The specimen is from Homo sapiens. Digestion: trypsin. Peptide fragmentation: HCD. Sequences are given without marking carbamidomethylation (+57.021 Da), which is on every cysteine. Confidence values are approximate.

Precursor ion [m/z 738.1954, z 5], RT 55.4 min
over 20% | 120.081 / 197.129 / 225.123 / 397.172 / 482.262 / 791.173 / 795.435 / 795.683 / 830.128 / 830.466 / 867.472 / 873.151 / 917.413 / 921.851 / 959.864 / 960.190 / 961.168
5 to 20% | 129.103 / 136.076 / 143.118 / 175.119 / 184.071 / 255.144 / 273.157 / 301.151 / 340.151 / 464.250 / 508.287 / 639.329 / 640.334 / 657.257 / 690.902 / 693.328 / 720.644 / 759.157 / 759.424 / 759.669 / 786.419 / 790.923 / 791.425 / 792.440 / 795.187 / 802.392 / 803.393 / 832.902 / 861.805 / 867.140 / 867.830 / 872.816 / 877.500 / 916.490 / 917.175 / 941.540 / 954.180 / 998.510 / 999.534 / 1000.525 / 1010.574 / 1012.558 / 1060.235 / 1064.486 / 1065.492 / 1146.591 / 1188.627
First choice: [-17.0265]-QIDGIGSGVNFQLNNQHKFNILILYSTTRKER
Chance of being right: 90%
Formula: C164H260N48O49
Monoisotopic mass: 3685.9329 Da
Mass error: +2.1 ppm
Backbone bonds with an ion: 11 of 31
Source protein: F-box only protein 4 (FBXO4, Q9UKT5)
Measured neutral mass: 3685.941 Da
Ions assigned:
120.081 → Imm-F
136.076 → Imm-Y
175.119 → y1
197.129 → a2
225.123 → b2
301.151 → internal GSGV
340.151 → b3
397.172 → b4
693.328 → b8-H2O
792.440 → y19 3+
830.128 → y20 3+
830.466 → y20 3+ M+1
872.816 → y21 3+
873.151 → y21 3+ M+1
877.500 → y7
921.851 → y22 3+
941.540 → y15 2+
959.864 → y23 3+
960.190 → y23 3+ M+1